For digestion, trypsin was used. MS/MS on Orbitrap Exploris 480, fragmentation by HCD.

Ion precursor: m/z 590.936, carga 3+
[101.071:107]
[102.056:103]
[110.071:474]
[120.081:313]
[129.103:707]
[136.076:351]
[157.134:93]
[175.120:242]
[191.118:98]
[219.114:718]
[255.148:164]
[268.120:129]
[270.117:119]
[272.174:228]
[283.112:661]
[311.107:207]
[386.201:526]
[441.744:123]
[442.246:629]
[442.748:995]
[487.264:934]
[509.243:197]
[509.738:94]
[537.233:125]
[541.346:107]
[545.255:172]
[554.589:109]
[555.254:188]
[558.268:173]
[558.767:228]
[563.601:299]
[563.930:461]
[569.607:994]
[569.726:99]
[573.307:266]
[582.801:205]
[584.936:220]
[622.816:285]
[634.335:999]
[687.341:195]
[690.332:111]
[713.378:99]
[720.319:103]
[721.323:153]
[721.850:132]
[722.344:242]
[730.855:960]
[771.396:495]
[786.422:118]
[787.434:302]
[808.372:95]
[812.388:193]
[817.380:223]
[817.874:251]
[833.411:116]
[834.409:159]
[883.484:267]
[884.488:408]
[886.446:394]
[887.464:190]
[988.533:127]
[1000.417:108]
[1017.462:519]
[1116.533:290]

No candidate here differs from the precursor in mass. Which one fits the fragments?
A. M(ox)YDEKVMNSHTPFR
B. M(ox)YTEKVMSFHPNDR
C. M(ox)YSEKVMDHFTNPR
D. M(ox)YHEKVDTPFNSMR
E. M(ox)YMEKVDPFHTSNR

C, namely M(ox)YSEKVMDHFTNPR.

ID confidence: very high
Annotation:
m/z 175.12: y1
m/z 272.17: y2
m/z 487.26: y4
m/z 634.34: y5
m/z 771.40: y6
m/z 386.20: y6++
m/z 1017.46: y8
m/z 1116.53: y9
m/z 558.77: y9++
m/z 622.82: y10++
m/z 687.34: y11++
m/z 730.86: y12++
m/z 812.39: y13++
m/z 311.11: b2
m/z 1000.42: b8
m/z 255.15: y2-NH3
m/z 721.85: y12-H2O++
m/z 722.34: y12-NH3++
m/z 283.11: a2
m/z 569.61: parent-CH4SO+++
m/z 584.94: parent-H2O+++
m/z 102.06: E immonium
m/z 110.07: H immonium
m/z 120.08: F immonium
m/z 136.08: Y immonium